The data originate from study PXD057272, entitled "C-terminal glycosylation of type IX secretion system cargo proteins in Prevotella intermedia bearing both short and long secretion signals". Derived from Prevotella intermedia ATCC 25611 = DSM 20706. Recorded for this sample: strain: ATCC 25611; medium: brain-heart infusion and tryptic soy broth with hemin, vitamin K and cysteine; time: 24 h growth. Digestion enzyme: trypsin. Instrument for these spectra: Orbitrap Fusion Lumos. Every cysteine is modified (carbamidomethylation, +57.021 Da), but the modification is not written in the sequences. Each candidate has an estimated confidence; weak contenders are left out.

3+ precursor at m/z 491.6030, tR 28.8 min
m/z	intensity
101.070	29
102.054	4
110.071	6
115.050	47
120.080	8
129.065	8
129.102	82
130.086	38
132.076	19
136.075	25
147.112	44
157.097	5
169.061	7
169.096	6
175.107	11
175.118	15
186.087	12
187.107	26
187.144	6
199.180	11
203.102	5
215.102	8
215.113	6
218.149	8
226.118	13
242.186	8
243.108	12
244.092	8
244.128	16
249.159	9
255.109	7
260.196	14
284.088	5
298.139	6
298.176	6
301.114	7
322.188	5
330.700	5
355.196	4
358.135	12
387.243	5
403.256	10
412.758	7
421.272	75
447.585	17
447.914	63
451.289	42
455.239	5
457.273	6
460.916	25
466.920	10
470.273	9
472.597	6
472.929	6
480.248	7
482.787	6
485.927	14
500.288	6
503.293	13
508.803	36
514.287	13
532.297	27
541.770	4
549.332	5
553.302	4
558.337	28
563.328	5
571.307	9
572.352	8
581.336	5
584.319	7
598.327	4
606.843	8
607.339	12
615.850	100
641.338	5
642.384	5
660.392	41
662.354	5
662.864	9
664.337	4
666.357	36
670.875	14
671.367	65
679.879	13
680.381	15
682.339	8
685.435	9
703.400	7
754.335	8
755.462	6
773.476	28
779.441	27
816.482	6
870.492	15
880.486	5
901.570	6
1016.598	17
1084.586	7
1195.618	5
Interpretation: GGQDVDKLKEE(me)LK
Chance of being right: 80%
Not ruled out: GGQDVDKLKE(me)ELK [10%]
Observed mass: 1471.787 Da
Peak identities under the best match:
615.850 → y(10) 2+
129.102 → y(1)-H2O
671.367 → y(11)-NH3 2+
115.050 → b(2)
147.112 → y(1)
451.289 → y(7) 2+
660.392 → y(5)
130.086 → y(1)-NH3
508.803 → y(8) 2+
101.070 → imm. Q
773.476 → y(6)
558.337 → y(9) 2+
532.297 → y(4)
187.107 → internal-DV-CO
1016.598 → y(8)
244.128 → internal-DK
680.381 → y(11) 2+ 13C
670.875 → y(11)-H2O 2+
260.196 → y(2)
485.927 → precursor-NH3 3+
679.879 → y(11) 2+
514.287 → y(4)-H2O
243.108 → b(3)
607.339 → y(10)-NH3 2+
358.135 → b(4)
186.087 → internal-GQ
403.256 → y(3)
244.092 → internal-QD
215.102 → internal-DV
242.186 → y(2)-H2O
606.843 → y(10)-H2O 2+
301.114 → internal-GQD
472.929 → y(12) 3+ 13C
500.288 → y(8)-NH3 2+
472.597 → y(12) 3+
215.113 → a(3)
755.462 → y(6)-H2O
901.570 → y(7)
642.384 → y(5)-H2O
330.700 → y(5) 2+
387.243 → y(6) 2+
549.332 → y(9)-H2O 2+
322.188 → y(5)-NH3 2+
102.054 → imm. E